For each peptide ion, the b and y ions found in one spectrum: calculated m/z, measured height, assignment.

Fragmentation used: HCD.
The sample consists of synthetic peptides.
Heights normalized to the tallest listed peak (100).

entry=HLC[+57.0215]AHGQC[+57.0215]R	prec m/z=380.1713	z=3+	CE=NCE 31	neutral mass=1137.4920
m/e	norm. int.	assignment
175.119	16	y1
329.148	37	y5++
444.682	20	y7++
482.218	19	b4
520.230	100	y4
657.289	20	y5
728.326	20	y6

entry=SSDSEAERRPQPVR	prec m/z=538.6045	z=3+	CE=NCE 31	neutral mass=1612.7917
m/e	norm. int.	assignment
175.071	21	b2
175.119	68	y1
454.780	100	y7++
509.731	43	b9++
596.352	27	y5
720.347	57	b13++

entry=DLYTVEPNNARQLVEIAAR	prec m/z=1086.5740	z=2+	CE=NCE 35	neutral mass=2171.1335
m/e	norm. int.	assignment
175.119	56	y1
229.118	20	b2
246.156	7	y2
317.193	11	y3
392.182	18	b3
430.277	40	y4
493.229	22	b4
528.320	1	y9++
559.320	8	y5
563.838	4	y10++
592.298	3	b5
620.860	4	y11++
658.388	5	y6
677.881	1	y12++
721.340	4	b6
726.408	100	y13++
757.884	2	b13++
771.472	5	y7
790.929	3	y14++
807.418	1	b14++
818.393	1	b7
840.463	3	y15++
871.939	1	b15++
890.987	3	y16++
899.531	6	y8
964.000	1	b17++
972.518	3	y17++
1029.061	47	y18++
1126.669	1	y10
1273.617	1	b11

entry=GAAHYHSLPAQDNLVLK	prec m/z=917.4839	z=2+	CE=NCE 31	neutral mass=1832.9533
m/e	norm. int.	assignment
129.066	2	b2
147.113	22	y1
260.197	46	y2
337.162	59	b4
359.265	22	y3
419.204	3	b8++
467.730	4	b9++
472.349	6	y4
500.225	60	b5
503.249	8	b10++
567.278	19	b11++
586.392	24	y5
624.791	42	b12++
637.284	40	b6
681.813	100	b13++
701.419	7	y6
724.316	37	b7
738.355	86	b14++
787.889	15	b15++
817.936	10	y14++
829.478	6	y7
837.400	83	b8
844.431	5	b16++
853.455	4	y15++
934.453	5	b9
997.568	77	y9
1005.490	15	b10
1110.652	16	y10
1133.549	7	b11
1197.684	31	y11
1248.576	11	b12
1334.743	41	y12
1362.619	13	b13
1475.703	10	b14
1497.806	15	y13
1574.771	11	b15
1705.902	2	y15